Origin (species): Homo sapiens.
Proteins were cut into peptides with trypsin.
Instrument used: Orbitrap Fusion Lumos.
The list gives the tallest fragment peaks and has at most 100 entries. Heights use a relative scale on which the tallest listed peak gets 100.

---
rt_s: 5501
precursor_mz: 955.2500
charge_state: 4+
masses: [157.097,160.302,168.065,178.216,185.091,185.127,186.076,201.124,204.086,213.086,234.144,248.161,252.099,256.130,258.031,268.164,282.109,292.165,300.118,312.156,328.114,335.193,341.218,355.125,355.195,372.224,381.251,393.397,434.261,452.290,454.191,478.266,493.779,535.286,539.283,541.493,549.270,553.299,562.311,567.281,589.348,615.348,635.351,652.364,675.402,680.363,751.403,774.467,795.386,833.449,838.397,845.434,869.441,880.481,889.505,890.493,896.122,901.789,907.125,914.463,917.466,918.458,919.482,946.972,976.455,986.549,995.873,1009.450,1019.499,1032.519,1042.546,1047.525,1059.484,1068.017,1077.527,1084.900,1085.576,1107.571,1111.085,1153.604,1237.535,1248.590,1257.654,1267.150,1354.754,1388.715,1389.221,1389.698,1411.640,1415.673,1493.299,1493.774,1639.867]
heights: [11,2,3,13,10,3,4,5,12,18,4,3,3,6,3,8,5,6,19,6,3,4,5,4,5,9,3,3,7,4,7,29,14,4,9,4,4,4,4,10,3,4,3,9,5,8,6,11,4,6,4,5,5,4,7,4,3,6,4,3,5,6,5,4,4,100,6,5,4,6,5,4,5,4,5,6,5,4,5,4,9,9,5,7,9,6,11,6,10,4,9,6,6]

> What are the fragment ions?
y2 +TK = 248.161, y3 +S = 335.193, y4 +V = 434.261, y5 +Q = 562.311, y6 +L = 675.402, y7 +V = 774.467, y8 +D = 889.505, y9 +P = 986.549, y9++ = 493.779, y13 = 1354.754, y16 +PTS = 1639.867, y27++ = 1388.715, b2 +SP = 185.091, b3 +D = 300.118, b5 +PG = 454.191, b6 +I = 567.281, b7 +L = 680.363, b8 +A = 751.403, b9 +Y = 914.463, b10 +K = 1042.546, b27+++ = 907.125, b3-H2O = 282.109, b6-H2O = 549.270, a2 = 157.097, a6 = 539.283, a7 = 652.364, internal PSA = 256.130, internal PGI = 268.164, internal PDV = 312.156, internal VLQ = 341.218, internal PGIL = 381.251, internal PDVLQ = 553.299, internal PGILAY = 615.348, y27++ 13C = 1389.221

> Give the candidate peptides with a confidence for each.
- SPDPGILAYKPGSESVHTVDKPTSPSAIPDVLQVSTK (prob. 0.99)
Probable co-eluting peptide: SQEDTIC(+57.02)TMFYYPQK (2+, m/z 955.92): y3 = 372.224, y4 = 535.286, y7 = 976.455, y9 = 1237.535